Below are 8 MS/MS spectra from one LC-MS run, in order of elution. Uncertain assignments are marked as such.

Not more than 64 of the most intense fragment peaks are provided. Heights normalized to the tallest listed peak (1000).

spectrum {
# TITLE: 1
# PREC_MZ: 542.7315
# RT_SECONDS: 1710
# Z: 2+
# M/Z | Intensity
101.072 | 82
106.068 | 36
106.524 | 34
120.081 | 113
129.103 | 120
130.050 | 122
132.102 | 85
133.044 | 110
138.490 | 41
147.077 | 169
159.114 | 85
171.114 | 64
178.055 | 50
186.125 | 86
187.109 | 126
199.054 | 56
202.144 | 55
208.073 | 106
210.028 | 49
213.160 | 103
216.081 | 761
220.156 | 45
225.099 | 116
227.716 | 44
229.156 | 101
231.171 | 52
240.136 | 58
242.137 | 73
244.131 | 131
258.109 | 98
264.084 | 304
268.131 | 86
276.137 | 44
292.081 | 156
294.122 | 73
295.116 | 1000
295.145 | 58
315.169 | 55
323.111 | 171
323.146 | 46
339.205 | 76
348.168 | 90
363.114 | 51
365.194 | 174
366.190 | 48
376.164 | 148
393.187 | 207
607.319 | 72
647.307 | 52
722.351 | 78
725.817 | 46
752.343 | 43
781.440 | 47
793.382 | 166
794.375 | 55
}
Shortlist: no confident match

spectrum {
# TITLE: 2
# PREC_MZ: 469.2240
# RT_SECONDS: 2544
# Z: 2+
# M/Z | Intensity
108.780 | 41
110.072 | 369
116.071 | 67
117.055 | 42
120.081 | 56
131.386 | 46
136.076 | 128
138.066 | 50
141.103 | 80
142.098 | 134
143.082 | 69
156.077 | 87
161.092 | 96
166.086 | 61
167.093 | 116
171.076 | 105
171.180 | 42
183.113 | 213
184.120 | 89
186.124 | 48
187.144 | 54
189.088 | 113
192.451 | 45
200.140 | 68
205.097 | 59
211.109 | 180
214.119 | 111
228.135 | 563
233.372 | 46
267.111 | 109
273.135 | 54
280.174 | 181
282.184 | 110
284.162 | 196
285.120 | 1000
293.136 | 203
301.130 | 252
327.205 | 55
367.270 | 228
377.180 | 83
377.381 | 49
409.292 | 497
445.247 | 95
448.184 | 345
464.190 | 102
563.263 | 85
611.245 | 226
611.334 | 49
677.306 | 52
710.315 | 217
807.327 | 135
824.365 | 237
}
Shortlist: none found

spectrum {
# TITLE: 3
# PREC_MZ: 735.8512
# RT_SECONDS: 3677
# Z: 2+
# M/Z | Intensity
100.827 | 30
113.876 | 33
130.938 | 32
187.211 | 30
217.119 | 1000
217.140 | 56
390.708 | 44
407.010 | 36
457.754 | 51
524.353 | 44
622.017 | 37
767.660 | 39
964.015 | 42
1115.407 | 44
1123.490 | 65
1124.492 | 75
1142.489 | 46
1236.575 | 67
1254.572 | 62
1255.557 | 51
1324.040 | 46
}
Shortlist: not identified

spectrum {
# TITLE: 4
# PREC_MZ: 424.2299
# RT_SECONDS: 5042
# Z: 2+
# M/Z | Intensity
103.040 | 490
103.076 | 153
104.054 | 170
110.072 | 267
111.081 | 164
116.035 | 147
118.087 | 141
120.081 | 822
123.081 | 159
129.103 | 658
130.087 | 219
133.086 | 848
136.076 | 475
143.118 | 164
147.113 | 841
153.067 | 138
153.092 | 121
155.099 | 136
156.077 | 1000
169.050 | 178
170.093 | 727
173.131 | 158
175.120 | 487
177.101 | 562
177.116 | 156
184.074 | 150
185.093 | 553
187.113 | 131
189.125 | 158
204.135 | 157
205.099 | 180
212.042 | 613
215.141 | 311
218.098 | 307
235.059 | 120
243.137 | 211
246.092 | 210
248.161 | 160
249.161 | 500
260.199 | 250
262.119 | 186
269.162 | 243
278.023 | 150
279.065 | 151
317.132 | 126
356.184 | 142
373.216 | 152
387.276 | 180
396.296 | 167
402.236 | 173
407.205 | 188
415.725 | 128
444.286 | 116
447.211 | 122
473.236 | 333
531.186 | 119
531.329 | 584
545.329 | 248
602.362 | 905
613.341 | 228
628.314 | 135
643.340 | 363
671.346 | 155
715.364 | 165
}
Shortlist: no reliable match

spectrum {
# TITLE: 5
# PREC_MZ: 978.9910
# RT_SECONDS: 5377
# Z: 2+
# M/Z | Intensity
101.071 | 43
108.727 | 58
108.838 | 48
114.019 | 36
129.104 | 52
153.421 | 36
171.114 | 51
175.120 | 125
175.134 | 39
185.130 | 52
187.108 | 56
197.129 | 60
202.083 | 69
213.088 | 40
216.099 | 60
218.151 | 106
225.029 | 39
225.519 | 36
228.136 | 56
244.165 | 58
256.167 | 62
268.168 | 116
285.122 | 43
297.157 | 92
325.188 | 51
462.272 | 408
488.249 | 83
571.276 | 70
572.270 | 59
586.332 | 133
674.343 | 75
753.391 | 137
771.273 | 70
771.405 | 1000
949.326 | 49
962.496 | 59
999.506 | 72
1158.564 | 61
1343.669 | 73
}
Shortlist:
#1 LAASNSAANSAEVPPDPFAK [90%]
Precursor error: +4.4 ppm | Cleavages seen: 7 of 19 | Source protein: Ribonuclease (AXG93_1027s1120, A0A176W327) | Location: 261-280
Peak annotations: 771.405: y7 | 462.272: y4 | 753.391: y7-H2O | 218.151: y2 | 674.343: y6 | 999.506: y9 | 202.083: int SN | 256.167: b3 | 197.129: int VP | 129.104: y1-H2O | 185.130: b2 | 325.188: b4-H2O | 213.088: int PD

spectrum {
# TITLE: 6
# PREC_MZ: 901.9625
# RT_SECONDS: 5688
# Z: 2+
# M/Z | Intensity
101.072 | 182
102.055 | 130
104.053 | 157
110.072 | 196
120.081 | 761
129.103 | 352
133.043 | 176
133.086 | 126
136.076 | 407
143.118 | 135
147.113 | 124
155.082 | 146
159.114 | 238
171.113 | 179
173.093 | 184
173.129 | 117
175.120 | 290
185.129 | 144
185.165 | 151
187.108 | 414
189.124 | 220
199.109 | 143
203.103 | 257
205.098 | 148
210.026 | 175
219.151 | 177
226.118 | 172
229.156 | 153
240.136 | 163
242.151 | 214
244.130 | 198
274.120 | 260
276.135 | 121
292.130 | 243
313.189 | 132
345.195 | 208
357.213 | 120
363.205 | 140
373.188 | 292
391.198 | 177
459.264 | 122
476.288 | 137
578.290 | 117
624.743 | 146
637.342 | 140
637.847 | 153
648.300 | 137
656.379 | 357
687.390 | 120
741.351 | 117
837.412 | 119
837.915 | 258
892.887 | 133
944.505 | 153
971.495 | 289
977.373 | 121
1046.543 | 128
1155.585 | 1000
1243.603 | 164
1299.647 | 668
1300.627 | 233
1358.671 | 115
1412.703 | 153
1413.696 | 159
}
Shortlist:
#1 FGSVIGSPSPSMPSPSLR [90%]
Precursor error: +4.0 ppm | Cleavages seen: 8 of 17 | Source protein: LysM domain-containing protein (AXG93_4448s1050, A0A176VD03) | Location: 596-613
Peak annotations: 1155.585: y11 | 120.081: imm. F | 1299.647: y13 | 656.379: y6 | 373.188: b4-H2O | 175.120: y1 | 971.495: y9 | 274.120: b3-H2O | 292.130: b3 | 244.130: int GSV | 391.198: b4 | 226.118: int GSV-H2O | 1413.696: y14 isotope | 104.053: imm. M | 1412.703: y14 | 205.098: b2 | 363.205: a4 | 357.213: int GSVI | 578.290: y11++

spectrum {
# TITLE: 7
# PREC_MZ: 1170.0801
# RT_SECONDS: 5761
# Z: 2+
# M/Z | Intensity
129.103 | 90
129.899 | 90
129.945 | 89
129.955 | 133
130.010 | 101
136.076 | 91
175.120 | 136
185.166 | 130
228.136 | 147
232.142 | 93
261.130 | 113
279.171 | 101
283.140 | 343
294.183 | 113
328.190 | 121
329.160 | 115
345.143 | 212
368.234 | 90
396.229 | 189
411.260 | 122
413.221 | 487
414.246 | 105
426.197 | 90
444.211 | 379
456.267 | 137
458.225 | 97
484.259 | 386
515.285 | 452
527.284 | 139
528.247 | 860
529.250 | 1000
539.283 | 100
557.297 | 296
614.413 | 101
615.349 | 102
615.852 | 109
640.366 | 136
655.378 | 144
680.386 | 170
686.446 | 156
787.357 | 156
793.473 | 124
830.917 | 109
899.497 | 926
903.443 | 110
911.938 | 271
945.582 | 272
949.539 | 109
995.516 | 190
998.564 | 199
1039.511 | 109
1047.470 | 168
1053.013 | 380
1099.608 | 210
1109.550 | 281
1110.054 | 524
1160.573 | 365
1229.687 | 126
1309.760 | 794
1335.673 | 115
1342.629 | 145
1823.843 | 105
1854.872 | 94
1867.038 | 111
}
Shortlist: no confident match

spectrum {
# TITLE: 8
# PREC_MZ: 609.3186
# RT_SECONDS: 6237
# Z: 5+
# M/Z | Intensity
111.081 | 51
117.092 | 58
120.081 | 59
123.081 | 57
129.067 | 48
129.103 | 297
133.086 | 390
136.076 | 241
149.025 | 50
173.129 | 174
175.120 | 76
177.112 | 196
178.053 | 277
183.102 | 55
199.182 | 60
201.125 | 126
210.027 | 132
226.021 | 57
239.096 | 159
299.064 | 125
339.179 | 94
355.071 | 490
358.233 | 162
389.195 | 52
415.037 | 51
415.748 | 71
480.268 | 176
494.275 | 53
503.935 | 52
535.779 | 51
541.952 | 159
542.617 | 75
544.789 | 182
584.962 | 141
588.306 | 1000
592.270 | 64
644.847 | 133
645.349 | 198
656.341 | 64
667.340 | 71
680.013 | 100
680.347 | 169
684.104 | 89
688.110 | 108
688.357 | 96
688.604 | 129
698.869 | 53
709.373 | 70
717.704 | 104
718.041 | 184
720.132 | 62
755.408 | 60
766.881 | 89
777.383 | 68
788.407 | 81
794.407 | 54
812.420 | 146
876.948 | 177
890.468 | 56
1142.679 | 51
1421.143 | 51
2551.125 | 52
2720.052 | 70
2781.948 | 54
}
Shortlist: unassigned

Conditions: Organism: Marchantia polymorpha. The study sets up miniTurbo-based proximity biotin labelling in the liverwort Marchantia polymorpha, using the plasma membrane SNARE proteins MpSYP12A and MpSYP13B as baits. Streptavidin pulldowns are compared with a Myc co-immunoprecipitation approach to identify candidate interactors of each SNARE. The digest was prepared with trypsin. The peptide ions were fragmented by HCD; the mass spectrometer was Q Exactive.